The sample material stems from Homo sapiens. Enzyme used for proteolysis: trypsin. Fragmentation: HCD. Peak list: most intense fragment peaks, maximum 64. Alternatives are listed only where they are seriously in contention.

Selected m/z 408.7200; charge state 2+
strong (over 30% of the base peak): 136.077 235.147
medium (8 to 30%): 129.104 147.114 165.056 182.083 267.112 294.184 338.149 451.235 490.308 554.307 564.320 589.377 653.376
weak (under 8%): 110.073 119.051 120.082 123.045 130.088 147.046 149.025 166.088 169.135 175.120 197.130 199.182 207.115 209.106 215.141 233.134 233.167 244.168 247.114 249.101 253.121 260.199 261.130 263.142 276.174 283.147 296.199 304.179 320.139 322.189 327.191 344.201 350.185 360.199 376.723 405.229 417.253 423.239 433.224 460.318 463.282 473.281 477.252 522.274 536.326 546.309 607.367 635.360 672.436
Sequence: YVM(+15.99)IFK (prob. 85%)
Mods: oxidation on M3
Molecular formula: C40H61N7O9S
Precursor mass error: +0.4 ppm
Matched intensity: 61%
Bond coverage: 4 of 5
Protein match: Sperm-associated antigen 7 (SPAG7, O75391)
Taxon: Homo sapiens
Residues whose order the peaks leave open: M3-I4
Fragment assignments:
mz,ion
136.077,immonium Y
235.147,a2
554.307,y4
490.308,y4-CH4SO
653.376,y5
294.184,y2
589.377,y5-CH4SO
147.114,y1
129.104,y1-H2O
263.142,b2
247.114,int. VM(+15.99)
120.082,immonium F
233.134,int. M(+15.99)I-CO
130.088,y1-NH3
261.130,int. M(+15.99)I
360.199,int. VM(+15.99)I
276.174,y2-H2O
376.723,prec-CH4SO(2+)
327.191,y5(2+)